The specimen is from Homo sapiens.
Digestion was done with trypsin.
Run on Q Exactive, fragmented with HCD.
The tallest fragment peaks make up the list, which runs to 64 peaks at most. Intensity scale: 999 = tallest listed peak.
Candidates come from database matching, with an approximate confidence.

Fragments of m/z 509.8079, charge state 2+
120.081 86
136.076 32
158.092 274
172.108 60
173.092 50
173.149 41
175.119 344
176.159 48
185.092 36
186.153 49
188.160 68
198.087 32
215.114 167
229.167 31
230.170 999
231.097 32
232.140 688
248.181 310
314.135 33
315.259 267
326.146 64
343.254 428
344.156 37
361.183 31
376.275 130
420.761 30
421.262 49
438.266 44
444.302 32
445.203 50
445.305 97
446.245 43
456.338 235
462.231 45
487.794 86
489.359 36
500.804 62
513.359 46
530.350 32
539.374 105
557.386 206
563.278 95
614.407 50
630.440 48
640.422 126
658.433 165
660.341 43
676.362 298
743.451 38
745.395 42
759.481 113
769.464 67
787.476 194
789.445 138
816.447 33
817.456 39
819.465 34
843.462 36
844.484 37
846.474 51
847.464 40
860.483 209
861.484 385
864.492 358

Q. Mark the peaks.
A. y1 +R 175.119; y2 +G 232.140; y3 +E 361.183; y4 +T 462.231; y5 +T 563.278; y6 +L 676.362; b1 +(tmt)-I 343.254; b2 +L 456.338; b3 +T 557.386; b4 +T 658.433; b5 +E 787.476; y1-NH3 158.092; y2-NH3 215.114; y3-NH3 344.156; y4-NH3 445.203; b3-H2O 539.374; b4-H2O 640.422; b5-H2O 769.464; a1 315.259; a4 630.440; a5 759.481; precursor-H2O²⁺ 500.804; int. TE 231.097; tag ion 230.170

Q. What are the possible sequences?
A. (tmt)-ILTTEGR (0.99)

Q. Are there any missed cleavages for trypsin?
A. No.

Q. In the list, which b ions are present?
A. b1, b2, b3, b4 and b5.